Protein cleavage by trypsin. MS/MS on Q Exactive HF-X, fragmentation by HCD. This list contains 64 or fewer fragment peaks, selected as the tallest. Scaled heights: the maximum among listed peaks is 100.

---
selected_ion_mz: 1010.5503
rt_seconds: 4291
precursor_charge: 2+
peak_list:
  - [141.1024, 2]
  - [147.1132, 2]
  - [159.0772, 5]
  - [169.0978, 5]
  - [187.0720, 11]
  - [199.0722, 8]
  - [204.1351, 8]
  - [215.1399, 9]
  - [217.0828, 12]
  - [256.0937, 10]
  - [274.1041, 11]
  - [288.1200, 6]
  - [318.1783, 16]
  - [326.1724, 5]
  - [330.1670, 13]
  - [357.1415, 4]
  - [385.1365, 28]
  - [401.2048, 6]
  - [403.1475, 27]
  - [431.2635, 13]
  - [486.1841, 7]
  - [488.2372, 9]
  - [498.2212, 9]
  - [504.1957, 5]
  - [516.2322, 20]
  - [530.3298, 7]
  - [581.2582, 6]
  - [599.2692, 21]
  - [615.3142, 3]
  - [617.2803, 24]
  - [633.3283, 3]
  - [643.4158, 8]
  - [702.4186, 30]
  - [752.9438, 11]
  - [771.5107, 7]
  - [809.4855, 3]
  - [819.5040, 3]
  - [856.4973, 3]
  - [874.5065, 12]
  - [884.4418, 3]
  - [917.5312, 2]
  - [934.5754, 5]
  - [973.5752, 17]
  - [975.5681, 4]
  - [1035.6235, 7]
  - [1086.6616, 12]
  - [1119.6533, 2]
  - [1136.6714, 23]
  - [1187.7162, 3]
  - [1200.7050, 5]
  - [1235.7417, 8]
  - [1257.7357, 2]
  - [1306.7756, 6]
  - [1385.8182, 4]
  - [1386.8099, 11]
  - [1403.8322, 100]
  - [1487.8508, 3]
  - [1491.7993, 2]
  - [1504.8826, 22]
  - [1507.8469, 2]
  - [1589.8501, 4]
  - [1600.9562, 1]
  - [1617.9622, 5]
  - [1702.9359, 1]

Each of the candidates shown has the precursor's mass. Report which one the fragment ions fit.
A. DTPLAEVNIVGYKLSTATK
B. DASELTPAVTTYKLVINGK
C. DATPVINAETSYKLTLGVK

B
Matched ions (b and y): 2 for A, 27 for B and 4 for C.

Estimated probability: 99%
Assigned peaks:
147.1132	y1 +K
204.1351	y2 +G
318.1783	y3 +N
431.2635	y4 +I
530.3298	y5 +V
643.4158	y6 +L
771.5107	y7 +K
934.5754	y8 +Y
1035.6235	y9 +T
1136.6714	y10 +T
1235.7417	y11 +V
1306.7756	y12 +A
1403.8322	y13 +P
702.4186	y13²⁺
1504.8826	y14 +T
752.9438	y14²⁺
1617.9622	y15 +L
809.4855	y15²⁺
917.5312	y17²⁺ +SE
187.0720	b2 +DA
274.1041	b3 +S
403.1475	b4 +E
516.2322	b5 +L
617.2803	b6 +T
884.4418	b9 +PAV
1589.8501	b15
1702.9359	b16 +I
1119.6533	y10-NH3
1385.8182	y13-H2O
1386.8099	y13-NH3
1487.8508	y14-NH3
256.0937	b3-H2O
385.1365	b4-H2O
498.2212	b5-H2O
599.2692	b6-H2O
159.0772	a2
488.2372	a5
141.1024	internal PA-CO
169.0978	internal PA
199.0722	internal SE-H2O
215.1399	internal LT
217.0828	internal SE
288.1200	internal ASE
330.1670	internal SEL
401.2048	internal ASEL
633.3283	internal PAVTTY